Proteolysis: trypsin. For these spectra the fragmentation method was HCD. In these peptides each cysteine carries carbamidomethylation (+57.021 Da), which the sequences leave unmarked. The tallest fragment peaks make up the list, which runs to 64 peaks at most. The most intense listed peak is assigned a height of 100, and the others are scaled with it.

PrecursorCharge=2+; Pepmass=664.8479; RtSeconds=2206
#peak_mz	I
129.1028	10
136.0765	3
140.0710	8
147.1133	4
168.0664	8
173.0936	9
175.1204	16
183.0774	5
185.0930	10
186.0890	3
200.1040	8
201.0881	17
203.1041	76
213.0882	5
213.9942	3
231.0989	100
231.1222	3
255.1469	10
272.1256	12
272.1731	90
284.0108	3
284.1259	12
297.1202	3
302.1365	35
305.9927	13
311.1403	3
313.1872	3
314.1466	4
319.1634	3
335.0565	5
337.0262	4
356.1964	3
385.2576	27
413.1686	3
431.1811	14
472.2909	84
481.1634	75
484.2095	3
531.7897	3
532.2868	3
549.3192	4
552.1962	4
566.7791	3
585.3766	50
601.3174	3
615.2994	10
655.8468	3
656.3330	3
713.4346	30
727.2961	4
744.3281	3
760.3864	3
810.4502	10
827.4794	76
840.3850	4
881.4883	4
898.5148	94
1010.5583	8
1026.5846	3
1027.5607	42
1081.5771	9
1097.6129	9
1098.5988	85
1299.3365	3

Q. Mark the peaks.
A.
175.1204: y1+ +R
272.1731: y2+ +P
385.2576: y3+ +L
472.2909: y4+ +S
585.3766: y5+ +I
713.4346: y6+ +Q
827.4794: y7+ +N
898.5148: y8+ +A
1027.5607: y9+ +Q[Deamidated]
1098.5988: y10+ +A
231.0989: b2+ +TE
302.1365: b3+ +A
431.1811: b4+ +Q[Deamidated]
744.3281: b7+ +ANQ
255.1469: y2-NH3+
810.4502: y7-NH3+
881.4883: y8-NH3+
1081.5771: y10-NH3+
213.0882: b2-H2O+
284.1259: b3-H2O+
413.1686: b4-H2O+
484.2095: b5-H2O+
727.2961: b7-NH3+
840.3850: b8-NH3+
203.1041: a2+
655.8468: precursor-H2O++
656.3330: precursor-NH3++
173.0936: int EA-CO
183.0774: int EA-H2O
186.0890: int AN
201.0881: int EA
272.1256: int AQ[Deamidated]A
314.1466: int ANQ
356.1964: int NQI

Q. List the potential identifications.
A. TEAQ[Deamidated]ANQISLPR
ID confidence: almost certain, 99%

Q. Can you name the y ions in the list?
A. y1, y2, y3, y4, y5, y6, y7, y8, y9 and y10.